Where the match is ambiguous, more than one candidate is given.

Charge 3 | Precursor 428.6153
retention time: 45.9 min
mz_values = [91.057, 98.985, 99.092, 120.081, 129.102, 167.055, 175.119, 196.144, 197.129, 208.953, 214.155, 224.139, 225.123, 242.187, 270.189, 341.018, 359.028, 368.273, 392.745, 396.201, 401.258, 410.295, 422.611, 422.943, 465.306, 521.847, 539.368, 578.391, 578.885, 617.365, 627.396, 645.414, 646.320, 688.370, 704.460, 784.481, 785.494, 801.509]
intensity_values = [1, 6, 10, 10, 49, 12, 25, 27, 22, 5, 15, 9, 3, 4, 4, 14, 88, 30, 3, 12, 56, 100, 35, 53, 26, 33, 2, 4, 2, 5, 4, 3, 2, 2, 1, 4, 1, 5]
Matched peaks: 175.12 (y1 +R), 704.46 (y5), 801.51 (y6 +P), 401.26 (y6(2+)), 465.31 (y7(2+) +K), 521.85 (y8(2+) +I), 578.39 (y9(2+) +I), 784.48 (y6-17), 392.75 (y6-17(2+)), 224.14 (b2-18), 225.12 (b2-17), 214.16 (a2), 422.61 (precursor-18(3+)), 422.94 (precursor-17(3+)), 242.19 (int IK), 627.40 (int PFILR), 120.08 (imm. F)
Proposed peptide: QIIKPFILRR
Estimated probability: 0.99
Alternatives: nothing close
Modifications: none
Calculated mass: 1282.8238 Da
Matched intensity: 42%
Cleavages seen: 6 of 9
Observed mass: 1282.824 Da
Stretches of unproven order: F6-R9

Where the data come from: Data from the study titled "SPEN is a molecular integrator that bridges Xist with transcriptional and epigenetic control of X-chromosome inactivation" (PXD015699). The material is from Mus musculus. The sample: material: nuclear extract; extract: GFP-trap immunoprecipitate. Digest: trypsin. Fragmentation was carried out by HCD, with Q Exactive HF-X as the instrument.